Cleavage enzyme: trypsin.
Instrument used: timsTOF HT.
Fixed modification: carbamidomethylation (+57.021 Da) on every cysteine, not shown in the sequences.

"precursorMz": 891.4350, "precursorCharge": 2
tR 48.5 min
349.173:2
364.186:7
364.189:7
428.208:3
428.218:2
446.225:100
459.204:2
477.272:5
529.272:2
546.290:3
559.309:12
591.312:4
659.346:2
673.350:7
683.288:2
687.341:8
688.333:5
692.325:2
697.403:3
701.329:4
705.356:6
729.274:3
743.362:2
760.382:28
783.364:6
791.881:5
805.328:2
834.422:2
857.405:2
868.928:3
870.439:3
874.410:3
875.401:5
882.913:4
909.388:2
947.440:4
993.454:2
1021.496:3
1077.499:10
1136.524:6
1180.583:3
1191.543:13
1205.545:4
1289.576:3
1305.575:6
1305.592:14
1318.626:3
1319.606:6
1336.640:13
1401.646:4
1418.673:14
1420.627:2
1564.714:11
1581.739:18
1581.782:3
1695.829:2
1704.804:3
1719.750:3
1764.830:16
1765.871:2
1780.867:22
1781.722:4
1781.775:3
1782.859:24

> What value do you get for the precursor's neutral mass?
A neutral mass of 1780.855 Da follows from (m/z − 1.00728) × 2.

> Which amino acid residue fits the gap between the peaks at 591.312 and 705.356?
Taking the difference yields 114.044, in agreement with asparagine (N), residue mass 114.043.

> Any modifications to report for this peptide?
No.

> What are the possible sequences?
SIYLNNWMSNIPDSK
Match confidence: confident, 99%
Alternative assignments: none found

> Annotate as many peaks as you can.
349.173 → y3
364.186 → b3
428.218 → y4-H2O
446.225 → y4
477.272 → b4
559.309 → y5
591.312 → b5
673.350 → y6
687.341 → b6-H2O
688.333 → b6-NH3
701.329 → y12-NH3²⁺
705.356 → b6
743.362 → y7-NH3
760.382 → y7
874.410 → b7-NH3
882.913 → prec-NH3²⁺
1077.499 → y9
1191.543 → y10
1205.545 → b10-H2O
1305.592 → y11
1318.626 → b11-H2O
1319.606 → b11-NH3
1336.640 → b11
1401.646 → y12-NH3
1418.673 → y12
1564.714 → y13-NH3
1581.739 → y13

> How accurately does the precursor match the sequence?
Computed m/z 891.4300, giving +5.6 ppm error.

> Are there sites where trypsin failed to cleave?
Zero missed sites.